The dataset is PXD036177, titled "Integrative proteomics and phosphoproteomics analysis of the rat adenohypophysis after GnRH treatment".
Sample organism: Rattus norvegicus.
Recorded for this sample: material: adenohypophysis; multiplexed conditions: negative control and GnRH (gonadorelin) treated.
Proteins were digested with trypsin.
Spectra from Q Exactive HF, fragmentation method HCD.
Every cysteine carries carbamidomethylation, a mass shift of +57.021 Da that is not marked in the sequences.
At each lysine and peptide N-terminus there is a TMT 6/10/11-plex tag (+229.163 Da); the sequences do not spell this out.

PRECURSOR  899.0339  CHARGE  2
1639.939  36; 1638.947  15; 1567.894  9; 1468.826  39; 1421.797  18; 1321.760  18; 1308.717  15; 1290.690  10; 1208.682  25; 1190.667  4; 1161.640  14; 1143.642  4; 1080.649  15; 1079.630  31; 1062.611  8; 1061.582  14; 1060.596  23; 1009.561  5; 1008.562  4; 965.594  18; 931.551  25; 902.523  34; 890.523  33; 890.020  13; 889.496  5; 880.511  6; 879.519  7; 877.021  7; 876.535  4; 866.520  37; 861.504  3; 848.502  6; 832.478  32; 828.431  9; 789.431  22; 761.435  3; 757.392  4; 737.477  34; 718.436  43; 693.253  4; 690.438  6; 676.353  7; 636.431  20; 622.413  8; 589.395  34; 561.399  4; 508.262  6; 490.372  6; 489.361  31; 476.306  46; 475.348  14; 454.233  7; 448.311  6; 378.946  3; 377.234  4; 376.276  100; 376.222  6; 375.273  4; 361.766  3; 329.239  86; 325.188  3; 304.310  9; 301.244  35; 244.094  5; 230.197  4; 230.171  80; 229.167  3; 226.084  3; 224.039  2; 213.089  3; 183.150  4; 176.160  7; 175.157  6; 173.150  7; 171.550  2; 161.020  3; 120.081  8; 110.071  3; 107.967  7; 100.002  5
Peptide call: VFLENVETFIK
Match confidence: 0.99
Also possible: none
Modified residues: only the fixed ones
Chemical formula: C80[13C]8H139N15[15N]2O22
Precursor mass error: +2.4 ppm
Share of listed intensity explained: 73%
Backbone bonds with an ion: 10 of 10
Residues the ladder does not order: none
Assigned peaks: 376.28 y1, 329.24 b1, 230.17 whole tag, 476.31 b2, 718.44 b4, 1468.83 y10, 866.52 y5, 301.24 a1, 737.48 y4, 589.40 b3, 890.52 parent-NH3(2+), 832.48 b5, 489.36 y2, 1079.63 y7, 931.55 b6, 1208.68 y8, 1060.60 b7, 636.43 y3, 1321.76 y9, 1421.80 b10, 965.59 y6, 1308.72 b9, 1161.64 b8, 890.02 parent-H2O(2+), 1290.69 b9-H2O, 120.08 F immonium, 1062.61 y7-NH3, 690.44 a4, 448.31 a2, 848.50 y5-H2O, 244.09 EN internal, 1190.67 y8-H2O, 561.40 a3, 1143.64 b8-H2O, 226.08 EN-H2O internal